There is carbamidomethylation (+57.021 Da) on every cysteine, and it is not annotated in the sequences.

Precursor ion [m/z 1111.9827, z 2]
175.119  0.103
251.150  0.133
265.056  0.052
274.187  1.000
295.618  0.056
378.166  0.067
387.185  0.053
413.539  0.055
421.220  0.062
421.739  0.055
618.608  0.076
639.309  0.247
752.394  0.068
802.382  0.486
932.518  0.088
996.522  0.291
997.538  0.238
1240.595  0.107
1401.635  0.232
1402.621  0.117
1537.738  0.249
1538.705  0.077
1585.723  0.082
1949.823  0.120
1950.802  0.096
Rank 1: IHSTCSHCSAGCLISYDVR
ID confidence: 90%
Mods: only the fixed ones
Chemical formula: C90H143N29O31S3
Error: -7.1 ppm
Intensity explained: 42%
Cleavages seen: 6 of 18
Precursor neutral mass: 2221.951 Da
Stretches of unproven order: I1-H2, S3-C8, S9-L13, S15-D17
Matched peaks:
mz,ion
175.119,y1
251.150,b2
274.187,y2
378.166,internal-YDV
421.220,b4-H2O
639.309,y5
752.394,y6
1240.595,y11

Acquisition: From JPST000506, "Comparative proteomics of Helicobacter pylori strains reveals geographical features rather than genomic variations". Recorded for this sample: organism: Helicobacter pylori. Cleaved with trypsin.